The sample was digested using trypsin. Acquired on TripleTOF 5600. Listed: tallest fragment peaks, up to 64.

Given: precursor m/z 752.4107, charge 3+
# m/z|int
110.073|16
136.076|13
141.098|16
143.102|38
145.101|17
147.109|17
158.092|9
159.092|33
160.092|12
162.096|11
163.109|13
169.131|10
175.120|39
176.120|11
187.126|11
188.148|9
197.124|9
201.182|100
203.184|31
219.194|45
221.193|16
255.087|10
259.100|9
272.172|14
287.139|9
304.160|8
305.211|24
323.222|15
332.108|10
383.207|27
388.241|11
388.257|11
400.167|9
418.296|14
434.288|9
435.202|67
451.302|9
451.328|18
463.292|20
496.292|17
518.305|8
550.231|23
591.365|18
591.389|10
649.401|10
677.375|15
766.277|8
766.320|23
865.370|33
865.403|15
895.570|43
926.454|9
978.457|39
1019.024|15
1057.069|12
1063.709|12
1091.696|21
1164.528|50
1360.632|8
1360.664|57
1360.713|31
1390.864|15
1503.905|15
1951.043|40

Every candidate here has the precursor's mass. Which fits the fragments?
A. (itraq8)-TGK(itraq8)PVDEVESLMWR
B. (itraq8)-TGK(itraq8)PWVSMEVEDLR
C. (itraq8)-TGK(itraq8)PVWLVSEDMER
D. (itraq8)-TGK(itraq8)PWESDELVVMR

C

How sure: 99%
Ions assigned: 158.092: y1-NH3, 159.092: W immonium, 175.120: y1, 287.139: y2-NH3, 304.160: y2, 305.211: intact tag, 332.108: internal SED, 383.207: internal PVW, 435.202: y3, 496.292: internal PVWL, 550.231: y4, 865.370: y7, 895.570: b3, 978.457: y8, 1063.709: a5, 1091.696: b5, 1164.528: y9, 1360.664: y11, 1390.864: b7